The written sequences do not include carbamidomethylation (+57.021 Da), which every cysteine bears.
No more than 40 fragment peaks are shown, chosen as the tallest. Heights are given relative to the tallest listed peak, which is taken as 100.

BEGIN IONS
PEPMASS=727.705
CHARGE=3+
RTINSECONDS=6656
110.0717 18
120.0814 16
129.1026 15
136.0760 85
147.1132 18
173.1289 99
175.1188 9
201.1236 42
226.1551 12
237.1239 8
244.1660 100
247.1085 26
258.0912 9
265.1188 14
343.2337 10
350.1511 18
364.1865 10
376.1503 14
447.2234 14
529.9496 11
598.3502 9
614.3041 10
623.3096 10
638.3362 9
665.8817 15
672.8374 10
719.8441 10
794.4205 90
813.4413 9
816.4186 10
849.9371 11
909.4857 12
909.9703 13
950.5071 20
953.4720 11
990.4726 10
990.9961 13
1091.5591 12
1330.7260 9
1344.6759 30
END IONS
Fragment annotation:
m/z 110.0717: imm(H)
m/z 129.1026: y1-18
m/z 136.0760: imm(Y)
m/z 147.1132: y1
m/z 173.1289: a2
m/z 201.1236: b2
m/z 226.1551: y2-18
m/z 237.1239: YT-28 internal
m/z 244.1660: y2
m/z 247.1085: YT-18 internal
m/z 258.0912: PC internal
m/z 265.1188: YT internal
m/z 343.2337: y3
m/z 364.1865: b3
m/z 447.2234: b4-18
m/z 598.3502: y6
m/z 638.3362: PCGPLI internal
m/z 665.8817: y13^2
m/z 794.4205: y15^2
m/z 813.4413: y8
m/z 849.9371: y16-18^2
m/z 950.5071: y9
m/z 990.9961: y18^2
Putative peptide: SIYTEPCGPLIHTNPSAVPK, probability 99%
Modified residues: only the fixed ones
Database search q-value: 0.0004
Species: Gallus gallus
Observed mass: 2180.093 Da

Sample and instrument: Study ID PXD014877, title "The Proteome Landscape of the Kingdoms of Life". A survey of the proteomes of about 100 taxonomically diverse organisms from all kingdoms of life (bacteria, archaea, protists, fungi, plants, animals), measured with one standardized workflow using a microstructured chromatography column. Eukaryotic digests were split into 8 high-pH reversed-phase fractions, while prokaryotes were measured as single runs. The data are used to compare proteome composition across species and to train peptide property prediction. Sample details: organism: Gallus gallus; fraction: high-pH fraction 7. Digested with trypsin. Measured on Q Exactive (HCD).